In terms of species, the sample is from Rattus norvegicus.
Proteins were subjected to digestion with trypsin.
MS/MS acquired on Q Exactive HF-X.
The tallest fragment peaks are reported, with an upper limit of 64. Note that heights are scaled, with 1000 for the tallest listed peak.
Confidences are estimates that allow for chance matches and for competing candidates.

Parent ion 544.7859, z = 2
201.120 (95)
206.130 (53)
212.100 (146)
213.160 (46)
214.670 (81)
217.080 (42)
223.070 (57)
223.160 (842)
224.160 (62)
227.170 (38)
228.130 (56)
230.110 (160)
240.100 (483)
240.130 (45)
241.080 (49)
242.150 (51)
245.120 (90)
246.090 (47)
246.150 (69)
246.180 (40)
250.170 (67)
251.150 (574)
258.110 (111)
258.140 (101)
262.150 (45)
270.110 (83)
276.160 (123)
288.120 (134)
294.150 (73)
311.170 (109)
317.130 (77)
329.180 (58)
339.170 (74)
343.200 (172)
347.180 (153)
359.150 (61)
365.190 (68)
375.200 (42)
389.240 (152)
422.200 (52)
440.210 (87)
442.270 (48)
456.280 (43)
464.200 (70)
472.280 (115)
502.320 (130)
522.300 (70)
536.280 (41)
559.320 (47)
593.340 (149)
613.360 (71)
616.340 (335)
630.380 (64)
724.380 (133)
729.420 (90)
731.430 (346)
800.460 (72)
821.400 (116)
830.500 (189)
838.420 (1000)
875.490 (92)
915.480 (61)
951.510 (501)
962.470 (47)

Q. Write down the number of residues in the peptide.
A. It contains 9 residues.

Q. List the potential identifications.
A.
- HLNMAFISR (prob. 0.99)

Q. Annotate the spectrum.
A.
838.420,y7
251.150,b2
951.510,y8
347.180,b3-H2O
593.340,y5
724.380,y6
821.400,y7-NH3
245.120,y2-NH3
522.300,y4
365.190,b3
262.150,y2
536.280,prec-NH3++

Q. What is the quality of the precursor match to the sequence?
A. theoretical_mz=544.7871; error=-2.2 ppm.

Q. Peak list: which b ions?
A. b2 and b3.